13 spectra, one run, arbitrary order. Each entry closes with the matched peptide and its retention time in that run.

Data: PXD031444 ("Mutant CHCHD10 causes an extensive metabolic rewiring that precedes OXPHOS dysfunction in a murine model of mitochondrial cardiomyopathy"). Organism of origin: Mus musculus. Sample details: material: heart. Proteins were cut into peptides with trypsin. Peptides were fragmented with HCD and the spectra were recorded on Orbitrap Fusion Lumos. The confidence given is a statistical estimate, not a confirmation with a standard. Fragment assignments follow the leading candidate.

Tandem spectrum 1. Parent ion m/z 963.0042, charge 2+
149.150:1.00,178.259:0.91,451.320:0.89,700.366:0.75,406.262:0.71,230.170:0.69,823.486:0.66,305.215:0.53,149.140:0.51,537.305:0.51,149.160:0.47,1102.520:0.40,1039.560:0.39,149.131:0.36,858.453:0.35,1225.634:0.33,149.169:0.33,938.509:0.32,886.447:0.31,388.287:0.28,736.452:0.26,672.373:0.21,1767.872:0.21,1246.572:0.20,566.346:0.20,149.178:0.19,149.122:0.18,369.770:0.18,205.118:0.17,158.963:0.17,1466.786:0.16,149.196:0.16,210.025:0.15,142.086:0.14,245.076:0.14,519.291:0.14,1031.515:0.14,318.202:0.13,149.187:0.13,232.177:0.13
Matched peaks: 305.215 tag ion, 406.262 b1, 451.320 y1, 519.291 b2-H2O, 537.305 b2, 566.346 y2, 672.373 a3, 700.366 b3, 736.452 y4, 823.486 y5, 858.453 a4, 886.447 b4, 938.509 y6, 1039.560 y7, 1102.520 b6, 1225.634 y8, 1246.572 b8
Plausible peptides: {"[TMTpro]-TMYWTDSGLDK[TMTpro]": 0.99}
Recorded at 66.2 min

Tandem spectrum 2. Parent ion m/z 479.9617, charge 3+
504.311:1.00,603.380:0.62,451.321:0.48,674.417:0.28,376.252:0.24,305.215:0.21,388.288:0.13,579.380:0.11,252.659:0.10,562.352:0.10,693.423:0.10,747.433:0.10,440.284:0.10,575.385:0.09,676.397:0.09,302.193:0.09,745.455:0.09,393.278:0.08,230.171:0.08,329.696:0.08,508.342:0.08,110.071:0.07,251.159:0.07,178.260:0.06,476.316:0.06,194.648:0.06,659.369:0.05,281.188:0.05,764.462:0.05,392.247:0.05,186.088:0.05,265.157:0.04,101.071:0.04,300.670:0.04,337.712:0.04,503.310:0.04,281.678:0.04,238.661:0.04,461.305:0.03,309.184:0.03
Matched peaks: 101.071 imm. Q, 186.088 internal-AN, 281.678 y2-NH3(2+), 305.215 tag ion, 376.252 b1, 451.321 y1, 476.316 a2, 504.311 b2, 562.352 y2-NH3, 575.385 a3, 579.380 y2, 603.380 b3, 674.417 b4, 676.397 y3-NH3, 693.423 y3, 745.455 b5, 747.433 y4-NH3, 764.462 y4
Plausible peptides: {"[TMTpro]-AQVAANQK[TMTpro]": 0.99}
Recorded at 19.7 min

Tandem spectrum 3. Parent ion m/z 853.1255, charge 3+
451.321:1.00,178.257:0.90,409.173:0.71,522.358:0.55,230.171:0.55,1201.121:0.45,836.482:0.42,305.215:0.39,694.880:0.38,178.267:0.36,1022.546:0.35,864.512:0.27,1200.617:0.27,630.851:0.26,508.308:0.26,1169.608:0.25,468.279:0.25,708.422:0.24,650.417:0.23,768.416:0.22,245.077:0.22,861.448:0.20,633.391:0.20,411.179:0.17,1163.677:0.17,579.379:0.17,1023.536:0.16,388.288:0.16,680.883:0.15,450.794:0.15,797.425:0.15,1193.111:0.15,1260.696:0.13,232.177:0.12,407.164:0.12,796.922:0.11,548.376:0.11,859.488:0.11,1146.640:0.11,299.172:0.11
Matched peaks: 305.215 tag ion, 450.794 b2(2+), 451.321 y1, 468.279 b1, 508.308 b3(2+), 522.358 y2, 630.851 b5(2+), 633.391 y3-NH3, 650.417 y3, 694.880 b6(2+), 768.416 b7(2+), 796.922 b8(2+), 797.425 b8(2+) iso1, 836.482 y5, 861.448 b9(2+), 1022.546 y7, 1146.640 b4, 1169.608 y8, 1260.696 b5
Plausible peptides: {"[TMTpro]-YK[TMTpro]DMNQFGEGEQAK[TMTpro]": 0.99}
Recorded at 46.0 min

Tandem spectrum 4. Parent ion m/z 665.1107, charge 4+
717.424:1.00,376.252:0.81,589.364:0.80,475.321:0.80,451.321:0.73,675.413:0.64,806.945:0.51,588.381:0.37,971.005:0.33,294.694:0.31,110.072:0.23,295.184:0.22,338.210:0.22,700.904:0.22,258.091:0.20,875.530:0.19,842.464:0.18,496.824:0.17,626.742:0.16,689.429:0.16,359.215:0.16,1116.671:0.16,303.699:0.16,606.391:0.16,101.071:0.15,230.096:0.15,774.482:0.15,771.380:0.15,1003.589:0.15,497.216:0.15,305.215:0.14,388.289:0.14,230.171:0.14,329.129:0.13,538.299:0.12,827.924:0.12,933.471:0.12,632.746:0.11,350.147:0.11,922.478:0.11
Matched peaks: 101.071 imm. Q, 110.072 imm. H, 230.096 internal-PC[Carbamidomethyl]-CO, 258.091 internal-PC[Carbamidomethyl], 294.694 y2(2+), 305.215 tag ion, 329.129 internal-PC[Carbamidomethyl]A, 338.210 y3(2+), 350.147 internal-PDH, 376.252 b1, 451.321 y1, 475.321 b2, 497.216 internal-PDHF, 538.299 y11(3+), 588.381 y2, 589.364 b3, 675.413 y3, 689.429 a4, 700.904 y9(2+), 717.424 b4, 771.380 b11(2+), 774.482 y4, 806.945 y11(2+), 827.924 b12(2+), 842.464 y12(2+), 875.530 y5, 922.478 y13(2+), 933.471 b14-H2O(2+), 971.005 y14(2+), 1003.589 y6, 1116.671 y7
Plausible peptides: {"[TMTpro]-AVNQPC[Carbamidomethyl]APDHFIQTVSHK[TMTpro]": 0.99}
Recorded at 51.0 min

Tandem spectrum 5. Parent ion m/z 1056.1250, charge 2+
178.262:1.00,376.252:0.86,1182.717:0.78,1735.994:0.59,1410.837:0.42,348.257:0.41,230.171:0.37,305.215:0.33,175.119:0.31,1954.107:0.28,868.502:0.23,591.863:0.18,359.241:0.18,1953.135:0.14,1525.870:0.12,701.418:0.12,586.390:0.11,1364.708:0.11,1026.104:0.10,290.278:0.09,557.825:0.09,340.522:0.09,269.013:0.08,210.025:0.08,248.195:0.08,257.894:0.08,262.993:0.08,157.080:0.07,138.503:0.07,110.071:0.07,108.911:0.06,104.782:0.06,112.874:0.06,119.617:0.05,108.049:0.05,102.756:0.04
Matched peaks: 175.119 y1, 305.215 tag ion, 348.257 a1, 359.241 y3, 376.252 b1, 586.390 b3, 591.863 y7(2+), 701.418 b4, 868.502 y12(2+), 1182.717 y7, 1410.837 y9, 1525.870 y10, 1735.994 y12
Plausible peptides: {"[TMTpro]-APLDLDK[TMTpro]YVEIAR": 0.99}
Recorded at 78.8 min

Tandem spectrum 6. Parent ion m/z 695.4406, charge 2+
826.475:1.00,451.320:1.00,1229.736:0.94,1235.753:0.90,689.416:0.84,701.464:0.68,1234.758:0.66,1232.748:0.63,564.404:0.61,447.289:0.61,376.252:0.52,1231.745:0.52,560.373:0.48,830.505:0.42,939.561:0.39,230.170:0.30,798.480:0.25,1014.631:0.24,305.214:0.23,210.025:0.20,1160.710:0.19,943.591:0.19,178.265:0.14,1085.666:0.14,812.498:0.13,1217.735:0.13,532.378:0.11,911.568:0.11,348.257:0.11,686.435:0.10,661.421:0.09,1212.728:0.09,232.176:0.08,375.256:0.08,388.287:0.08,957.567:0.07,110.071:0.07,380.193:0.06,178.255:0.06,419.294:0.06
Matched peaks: 110.071 imm. H, 305.214 tag ion, 348.257 a1, 376.252 b1, 380.193 internal-IEH, 419.294 a2, 447.289 b2, 451.320 y1, 532.378 a3, 560.373 b3, 564.404 y2, 661.421 a4, 686.435 parent-H2O(2+), 689.416 b4, 701.464 y3, 798.480 a5, 812.498 y4-H2O, 826.475 b5, 830.505 y4, 911.568 a6, 939.561 b6, 943.591 y5, 1014.631 y6
Plausible peptides: {"[TMTpro]-AAIEHIK[TMTpro]": 0.99}
Recorded at 34.5 min

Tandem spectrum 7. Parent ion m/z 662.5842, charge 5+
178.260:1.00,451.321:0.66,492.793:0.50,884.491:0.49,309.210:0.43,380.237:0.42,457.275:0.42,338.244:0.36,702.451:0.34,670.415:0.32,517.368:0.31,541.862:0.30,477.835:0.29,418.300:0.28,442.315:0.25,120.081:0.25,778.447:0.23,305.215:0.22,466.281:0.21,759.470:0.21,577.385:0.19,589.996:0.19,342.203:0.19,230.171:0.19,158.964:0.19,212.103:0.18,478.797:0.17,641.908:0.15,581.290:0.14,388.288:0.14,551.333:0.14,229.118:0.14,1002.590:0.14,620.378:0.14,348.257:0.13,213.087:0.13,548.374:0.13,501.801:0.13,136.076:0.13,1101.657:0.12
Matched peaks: 213.087 internal-PD, 229.118 internal-LD, 305.215 tag ion, 342.203 internal-LLD, 418.300 b1, 442.315 y2(2+), 451.321 y1, 477.835 y3(2+), 517.368 b2, 541.862 y4(2+), 577.385 y5(2+), 589.996 y11(3+), 641.908 y6(2+), 670.415 y7(2+), 702.451 b4, 759.470 b5, 778.447 y9(2+), 884.491 y11(2+), 1002.590 b8, 1101.657 b9
Plausible peptides: {"[TMTpro]-LVGQGATAVLLDVPDSEGEAQAK[TMTpro]K[TMTpro]": 0.99}
Recorded at 78.9 min

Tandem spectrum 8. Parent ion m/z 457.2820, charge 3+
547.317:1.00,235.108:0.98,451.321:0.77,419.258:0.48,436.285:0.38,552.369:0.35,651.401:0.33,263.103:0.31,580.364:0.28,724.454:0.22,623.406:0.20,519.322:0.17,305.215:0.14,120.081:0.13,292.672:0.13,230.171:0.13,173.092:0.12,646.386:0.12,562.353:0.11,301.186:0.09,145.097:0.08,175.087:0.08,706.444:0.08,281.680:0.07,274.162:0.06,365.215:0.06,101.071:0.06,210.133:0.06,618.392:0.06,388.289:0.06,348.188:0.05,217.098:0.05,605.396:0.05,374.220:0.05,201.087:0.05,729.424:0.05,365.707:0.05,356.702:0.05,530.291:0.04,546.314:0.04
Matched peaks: 101.071 imm. Q, 145.097 internal-TA-CO, 173.092 internal-TA, 305.215 tag ion, 419.258 b1, 451.321 y1, 519.322 a2, 530.291 b2-NH3, 547.317 b2, 552.369 y2, 605.396 y3-H2O, 618.392 a3, 623.406 y3, 646.386 b3, 706.444 y4-H2O, 724.454 y4, 729.424 b4-H2O
Plausible peptides: {"[TMTpro]-NQVTATK[TMTpro]": 0.99}
Recorded at 20.3 min

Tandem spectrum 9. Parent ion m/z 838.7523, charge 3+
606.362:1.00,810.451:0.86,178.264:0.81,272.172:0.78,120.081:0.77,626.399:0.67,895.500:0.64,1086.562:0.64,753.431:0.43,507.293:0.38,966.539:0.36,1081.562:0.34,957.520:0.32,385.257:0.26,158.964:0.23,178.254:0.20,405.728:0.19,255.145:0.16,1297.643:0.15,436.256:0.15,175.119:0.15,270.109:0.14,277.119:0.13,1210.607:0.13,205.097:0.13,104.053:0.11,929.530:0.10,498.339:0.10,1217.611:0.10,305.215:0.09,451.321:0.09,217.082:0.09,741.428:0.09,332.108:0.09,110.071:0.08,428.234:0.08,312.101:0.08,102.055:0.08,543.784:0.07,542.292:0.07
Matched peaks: 102.055 imm. E, 104.053 imm. M, 120.081 imm. F, 175.119 y1, 205.097 internal-FG, 217.082 internal-SE, 255.145 y2-NH3, 270.109 internal-GPD, 272.172 y2, 277.119 internal-FE, 305.215 tag ion, 332.108 internal-SED, 385.257 y3, 436.256 b1, 498.339 y4, 507.293 b2, 606.362 b3, 626.399 y6, 741.428 y7, 753.431 b4, 810.451 b5, 895.500 y9, 929.530 a6, 957.520 b6, 966.539 y10, 1081.562 y11, 1086.562 b7, 1210.607 y12, 1217.611 b8, 1297.643 y13
Plausible peptides: {"[TMTpro]-MAVFGFEMSEDAGPDGALLPR": 0.99}
Recorded at 102.6 min

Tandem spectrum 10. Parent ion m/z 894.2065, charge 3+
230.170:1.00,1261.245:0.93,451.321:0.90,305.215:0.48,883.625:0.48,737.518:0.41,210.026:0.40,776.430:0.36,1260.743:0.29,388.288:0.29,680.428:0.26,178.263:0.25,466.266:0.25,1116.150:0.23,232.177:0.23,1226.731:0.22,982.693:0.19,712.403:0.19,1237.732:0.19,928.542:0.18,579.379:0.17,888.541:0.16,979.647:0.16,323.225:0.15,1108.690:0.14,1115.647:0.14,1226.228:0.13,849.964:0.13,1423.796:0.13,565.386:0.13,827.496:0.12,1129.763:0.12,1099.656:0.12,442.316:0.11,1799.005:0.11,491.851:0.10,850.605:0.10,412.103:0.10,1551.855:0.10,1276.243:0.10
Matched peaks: 305.215 tag ion, 442.316 y2(2+), 451.321 y1, 491.851 y3(2+), 565.386 y4(2+), 712.403 b7(2+), 737.518 b1, 776.430 b8(2+), 849.964 b9(2+), 850.605 b2, 883.625 y2, 888.541 parent-NH3(3+), 979.647 b3, 982.693 y3, 1108.690 b4, 1115.647 b11(2+), 1116.150 b11(2+) iso1, 1129.763 y4, 1237.732 b5, 1423.796 b7, 1551.855 b8
Plausible peptides: {"[TMTpro]-K[TMTpro]LEEEGEQFVK[TMTpro]K[TMTpro]": 0.99}
Recorded at 55.3 min

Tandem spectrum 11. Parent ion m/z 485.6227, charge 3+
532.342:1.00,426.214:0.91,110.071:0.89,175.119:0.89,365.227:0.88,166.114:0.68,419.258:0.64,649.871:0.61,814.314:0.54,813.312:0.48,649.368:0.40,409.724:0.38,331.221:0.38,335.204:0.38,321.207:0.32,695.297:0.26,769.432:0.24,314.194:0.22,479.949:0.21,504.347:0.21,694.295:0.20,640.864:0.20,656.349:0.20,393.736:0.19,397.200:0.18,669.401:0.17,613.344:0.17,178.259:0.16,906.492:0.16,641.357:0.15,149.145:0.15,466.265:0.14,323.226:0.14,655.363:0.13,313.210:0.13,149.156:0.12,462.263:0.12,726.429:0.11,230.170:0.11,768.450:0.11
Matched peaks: 110.071 imm. H, 166.114 y2(2+), 175.119 y1, 313.210 y2-H2O, 314.194 y2-NH3, 331.221 y2, 335.204 b3(2+), 393.736 y6(2+), 419.258 b1, 462.263 y7(2+), 479.949 parent-NH3(3+), 504.347 a2, 532.342 b2, 655.363 y5-H2O, 656.349 y5-NH3, 669.401 b3, 768.450 y6-H2O, 769.432 y6-NH3, 906.492 y7-NH3
Plausible peptides: {"[TMTpro]-NIHLNLDRR": 0.99}
Recorded at 28.8 min

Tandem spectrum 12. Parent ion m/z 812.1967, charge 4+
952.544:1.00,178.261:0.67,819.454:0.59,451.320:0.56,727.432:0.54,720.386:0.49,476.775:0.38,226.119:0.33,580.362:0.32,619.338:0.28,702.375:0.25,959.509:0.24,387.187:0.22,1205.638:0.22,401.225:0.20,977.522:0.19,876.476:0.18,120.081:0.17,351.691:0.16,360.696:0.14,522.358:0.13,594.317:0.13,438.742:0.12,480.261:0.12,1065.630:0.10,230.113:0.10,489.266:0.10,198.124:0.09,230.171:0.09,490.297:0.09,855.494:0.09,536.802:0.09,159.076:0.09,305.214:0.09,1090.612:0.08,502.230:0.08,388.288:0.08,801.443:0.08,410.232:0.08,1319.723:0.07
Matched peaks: 120.081 imm. F, 159.076 internal-GT, 198.124 internal-PQ-CO, 226.119 internal-PQ, 230.113 internal-TQ, 305.214 tag ion, 387.187 internal-ETVG, 451.320 y1, 476.775 y5(2+), 490.297 b2, 502.230 internal-PQFE, 580.362 y2, 619.338 b3, 702.375 b4-H2O, 720.386 b4, 727.432 y3, 801.443 b5-H2O, 819.454 b5, 855.494 y4, 876.476 b6, 952.544 y5, 959.509 b7-H2O, 977.522 b7, 1065.630 y6, 1090.612 b8, 1205.638 b9
Plausible peptides: {"[TMTpro]-GQETVGTLDLGGASTQITFLPQFEK[TMTpro]": 0.99}
Recorded at 101.2 min

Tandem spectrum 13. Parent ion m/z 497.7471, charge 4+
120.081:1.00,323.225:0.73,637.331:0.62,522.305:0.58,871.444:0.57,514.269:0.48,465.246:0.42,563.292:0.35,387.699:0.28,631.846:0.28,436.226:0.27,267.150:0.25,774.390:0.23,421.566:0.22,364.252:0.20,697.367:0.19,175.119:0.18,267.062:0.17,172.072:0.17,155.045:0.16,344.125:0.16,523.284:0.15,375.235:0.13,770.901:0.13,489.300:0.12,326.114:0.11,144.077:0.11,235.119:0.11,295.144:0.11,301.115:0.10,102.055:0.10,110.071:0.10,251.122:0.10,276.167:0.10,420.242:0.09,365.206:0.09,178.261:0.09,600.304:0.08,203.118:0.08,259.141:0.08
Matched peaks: 102.055 imm. E, 110.071 imm. H, 120.081 imm. F, 175.119 y1, 235.119 internal-PH, 259.141 y2-NH3, 267.150 internal-FF-CO, 276.167 y2, 295.144 internal-FF, 375.235 y3, 387.699 y6(2+), 436.226 y7(2+), 522.305 y4, 637.331 y5, 774.390 y6, 871.444 y7
Plausible peptides: {"[TMTpro]-NGEFFMSPHDFVTR": 0.99}
Recorded at 52.1 min